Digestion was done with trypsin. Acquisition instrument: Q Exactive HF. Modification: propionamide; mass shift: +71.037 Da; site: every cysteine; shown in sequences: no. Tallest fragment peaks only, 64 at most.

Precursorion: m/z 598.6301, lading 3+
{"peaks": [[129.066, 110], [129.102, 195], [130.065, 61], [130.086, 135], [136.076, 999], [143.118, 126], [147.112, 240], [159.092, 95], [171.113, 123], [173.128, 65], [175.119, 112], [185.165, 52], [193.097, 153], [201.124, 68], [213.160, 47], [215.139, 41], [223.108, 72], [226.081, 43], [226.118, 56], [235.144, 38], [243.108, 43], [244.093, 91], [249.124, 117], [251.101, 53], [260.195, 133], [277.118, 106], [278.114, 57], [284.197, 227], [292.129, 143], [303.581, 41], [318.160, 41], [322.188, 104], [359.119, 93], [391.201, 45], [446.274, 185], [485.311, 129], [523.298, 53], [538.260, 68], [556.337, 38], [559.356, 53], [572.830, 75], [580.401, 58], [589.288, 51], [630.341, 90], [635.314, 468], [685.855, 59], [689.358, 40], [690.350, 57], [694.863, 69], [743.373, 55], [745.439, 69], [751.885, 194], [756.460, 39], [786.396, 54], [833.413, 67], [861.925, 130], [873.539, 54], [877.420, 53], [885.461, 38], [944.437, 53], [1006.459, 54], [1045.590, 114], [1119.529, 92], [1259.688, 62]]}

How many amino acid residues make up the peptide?
Residues: 15.

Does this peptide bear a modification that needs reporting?
None to report.

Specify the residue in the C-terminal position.
Lysine, K.

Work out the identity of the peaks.
y1 +K at 147.112; y2 +L at 260.195; y3 +W at 446.274; y4 +I at 559.356; y5 +W at 745.439; y6 +K at 873.539; y8 +GD at 1045.590; y8++ at 523.298; y9++ +V at 572.830; y10 +D at 1259.688; y10++ at 630.341; y11++ +E at 694.863; y12++ +N at 751.885; y13++ +Y at 833.413; y14++ +G at 861.925; b2 +AG at 129.066; b3 +Y at 292.129; y1-H2O at 129.102; y1-NH3 at 130.086; y11-H2O++ at 685.855; y12-NH3++ at 743.373; int(NE-H2O) at 226.081; int(NE) at 244.093; int(YN) at 278.114; int(NED) at 359.119; imm. Y at 136.076; imm. W at 159.092

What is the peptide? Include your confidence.
AGYNEDVGDKWIWLK (good, 90%)

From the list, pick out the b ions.
b2 and b3.

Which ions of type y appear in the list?
y1, y2, y3, y4, y5, y6, y8, y9, y10, y11, y12, y13 and y14.

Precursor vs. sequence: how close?
Calculated m/z 598.6334 implies an error of -5.5 ppm.